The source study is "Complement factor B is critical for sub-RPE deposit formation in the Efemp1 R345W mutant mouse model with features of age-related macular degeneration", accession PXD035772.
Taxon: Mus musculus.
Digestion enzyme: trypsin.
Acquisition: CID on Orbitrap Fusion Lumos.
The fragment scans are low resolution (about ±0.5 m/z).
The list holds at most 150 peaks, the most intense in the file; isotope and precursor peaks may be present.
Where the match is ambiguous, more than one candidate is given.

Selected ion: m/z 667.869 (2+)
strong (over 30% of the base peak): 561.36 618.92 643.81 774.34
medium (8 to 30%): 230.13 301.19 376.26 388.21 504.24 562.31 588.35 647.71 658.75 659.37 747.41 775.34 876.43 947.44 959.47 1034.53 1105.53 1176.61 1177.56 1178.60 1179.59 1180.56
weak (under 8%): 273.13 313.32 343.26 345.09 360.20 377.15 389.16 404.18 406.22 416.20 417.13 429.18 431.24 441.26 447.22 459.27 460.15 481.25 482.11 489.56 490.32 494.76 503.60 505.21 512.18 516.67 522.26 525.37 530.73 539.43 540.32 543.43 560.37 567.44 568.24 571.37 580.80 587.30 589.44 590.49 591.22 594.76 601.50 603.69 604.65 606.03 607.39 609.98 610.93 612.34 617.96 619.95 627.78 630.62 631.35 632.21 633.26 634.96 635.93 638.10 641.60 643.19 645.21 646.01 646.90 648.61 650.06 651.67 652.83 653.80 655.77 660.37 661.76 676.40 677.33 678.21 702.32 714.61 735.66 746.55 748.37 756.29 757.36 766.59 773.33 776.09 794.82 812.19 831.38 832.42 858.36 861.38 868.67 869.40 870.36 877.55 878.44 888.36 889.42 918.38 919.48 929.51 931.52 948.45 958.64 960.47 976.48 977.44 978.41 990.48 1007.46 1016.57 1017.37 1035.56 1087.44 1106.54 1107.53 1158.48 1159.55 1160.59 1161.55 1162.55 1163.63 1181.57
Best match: (+229.16)-ASAEADGGAK(+229.16) (0.99)
PTMs: a TMT 6/10/11-plex tag on the N-terminus and a TMT 6/10/11-plex tag on K10
Matched intensity: 54%
Cleavages seen: 9 of 9
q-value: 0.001
Source protein: Myosin-8 (Myh8, P13542)
Position in protein: 628-637
Precursor neutral mass: 1333.723 Da
Cleavage: one end was not made by the enzyme
Order not shown by the fragments: none
Labelled peaks:
273.13 a1
301.19 b1
360.20 a2
376.26 y1
377.15 y1+i
388.21 b2
389.16 b2+i
431.24 a3
447.22 y2
459.27 b3
460.15 b3+i
504.24 y3
505.21 y3+i
560.37 a4
561.36 y4
562.31 y4+i
588.35 b4
589.44 b4+i
658.75 prec-18(2+)
676.40 y5
677.33 y5+i
747.41 y6
748.37 y6+i
774.34 b6
775.34 b6+i
831.38 b7
832.42 b7+i
870.36 b8-18
876.43 y7
877.55 y7+i
888.36 b8
889.42 b8+i
947.44 y8
948.45 y8+i
959.47 b9
960.47 b9+i
1034.53 y9
1035.56 y9+i